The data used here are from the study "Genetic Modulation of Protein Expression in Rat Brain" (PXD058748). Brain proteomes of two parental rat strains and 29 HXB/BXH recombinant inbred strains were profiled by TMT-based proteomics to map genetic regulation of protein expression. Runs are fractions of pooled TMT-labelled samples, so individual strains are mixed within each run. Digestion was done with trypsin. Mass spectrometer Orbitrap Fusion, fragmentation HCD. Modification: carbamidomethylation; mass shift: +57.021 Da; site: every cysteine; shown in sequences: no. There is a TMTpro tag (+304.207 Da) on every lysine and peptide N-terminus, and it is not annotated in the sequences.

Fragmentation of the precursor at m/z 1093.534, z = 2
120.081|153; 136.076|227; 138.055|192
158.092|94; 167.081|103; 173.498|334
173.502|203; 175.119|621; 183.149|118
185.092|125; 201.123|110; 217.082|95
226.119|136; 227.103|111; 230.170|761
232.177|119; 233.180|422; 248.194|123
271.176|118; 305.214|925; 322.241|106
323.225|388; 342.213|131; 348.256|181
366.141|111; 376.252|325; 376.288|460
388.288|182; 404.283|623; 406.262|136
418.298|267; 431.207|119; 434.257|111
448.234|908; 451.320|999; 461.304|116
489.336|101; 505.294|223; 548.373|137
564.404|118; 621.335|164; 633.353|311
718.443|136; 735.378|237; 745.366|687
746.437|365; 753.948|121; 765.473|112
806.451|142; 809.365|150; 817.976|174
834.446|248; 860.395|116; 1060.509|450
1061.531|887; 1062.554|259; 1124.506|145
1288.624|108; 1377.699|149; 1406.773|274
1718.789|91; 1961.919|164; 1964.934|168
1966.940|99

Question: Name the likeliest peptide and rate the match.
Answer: VGCNVLDTVDM(ox)VDCLR
Est. probability: 99%

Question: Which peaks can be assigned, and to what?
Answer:
| m/z | ion |
|---|---|
| 175.119 | y1 |
| 448.234 | y3 |
| 809.365 | y6 |
| 1124.506 | y9 |
| 404.283 | b1 |
| 461.304 | b2 |
| 621.335 | b3 |
| 735.378 | b4 |
| 834.446 | b5 |
| 1062.554 | b7 |
| 1377.699 | b10 |
| 158.092 | y1-NH3 |
| 271.176 | y2-NH3 |
| 431.207 | y3-NH3 |
| 745.366 | y6-CH4SO |
| 860.395 | y7-CH4SO |
| 1060.509 | y9-CH4SO |
| 1288.624 | y11-CH4SO |
| 1718.789 | y15-CH4SO |
| 376.288 | a1 |
| 806.451 | a5 |
| 1061.531 | precursor-CH4SO++ |
| 305.214 | intact tag |

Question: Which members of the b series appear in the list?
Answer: b1, b2, b3, b4, b5, b7 and b10.

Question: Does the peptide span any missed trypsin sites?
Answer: Zero missed sites.